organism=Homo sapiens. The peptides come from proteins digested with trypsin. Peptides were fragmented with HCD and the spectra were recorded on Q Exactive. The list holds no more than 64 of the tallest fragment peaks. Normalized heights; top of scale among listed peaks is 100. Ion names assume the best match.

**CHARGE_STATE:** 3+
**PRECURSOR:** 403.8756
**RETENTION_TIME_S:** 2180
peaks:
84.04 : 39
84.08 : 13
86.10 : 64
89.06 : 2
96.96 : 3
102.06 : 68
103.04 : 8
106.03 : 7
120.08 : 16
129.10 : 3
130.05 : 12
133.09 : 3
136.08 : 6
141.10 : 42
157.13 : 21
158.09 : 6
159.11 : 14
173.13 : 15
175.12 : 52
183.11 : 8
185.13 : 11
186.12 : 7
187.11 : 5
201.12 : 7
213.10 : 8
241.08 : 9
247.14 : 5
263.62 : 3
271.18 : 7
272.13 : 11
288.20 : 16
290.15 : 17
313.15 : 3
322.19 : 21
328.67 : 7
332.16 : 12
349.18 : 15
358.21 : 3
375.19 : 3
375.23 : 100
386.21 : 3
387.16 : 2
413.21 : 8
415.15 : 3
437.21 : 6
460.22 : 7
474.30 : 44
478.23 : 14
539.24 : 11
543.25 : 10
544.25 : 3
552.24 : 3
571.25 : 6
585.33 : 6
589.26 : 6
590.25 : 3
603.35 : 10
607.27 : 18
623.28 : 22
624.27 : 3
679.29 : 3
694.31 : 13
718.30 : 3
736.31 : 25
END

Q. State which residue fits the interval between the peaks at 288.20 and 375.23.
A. Gap of 87.03 observed, consistent with residue mass 87.03 for serine (S).

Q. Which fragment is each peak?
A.
m/z 84.04: E-H2O immonium
m/z 84.08: K-NH3 immonium
m/z 86.10: L/I immonium
m/z 102.06: E immonium
m/z 136.08: Y immonium
m/z 158.09: y1-NH3
m/z 159.11: int(VS-CO)
m/z 173.13: int(SL-CO)
m/z 175.12: y1
m/z 183.11: int(SL-H2O)
m/z 186.12: b1
m/z 187.11: int(VS)
m/z 201.12: int(SL)
m/z 271.18: y2-NH3
m/z 288.20: y2
m/z 332.16: b2-NH3
m/z 349.18: b2
m/z 358.21: y3-NH3
m/z 375.23: y3
m/z 460.22: b3-H2O
m/z 474.30: y4
m/z 478.23: b3
m/z 585.33: y5-H2O
m/z 589.26: b4-H2O
m/z 590.25: b4-NH3
m/z 603.35: y5
m/z 607.27: b4
m/z 718.30: b5-H2O
m/z 736.31: b5

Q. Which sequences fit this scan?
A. [Carbamidomethyl]-KYEEEVSLR
Estimated probability: 85%
Alternative assignments: K[Carbamidomethyl]YEEEVSLR (confidence 5%)
Too few site-determining ions to place the modification firmly.

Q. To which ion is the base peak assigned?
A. The peak at m/z 375.23 is assigned to y3, which represents the last 3 residues (SLR), charge 1+.

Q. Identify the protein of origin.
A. Keratin, type II cuticular Hb6 (KRT86, O43790), residues 193 to 201 (other genes whose proteins hold it: 1).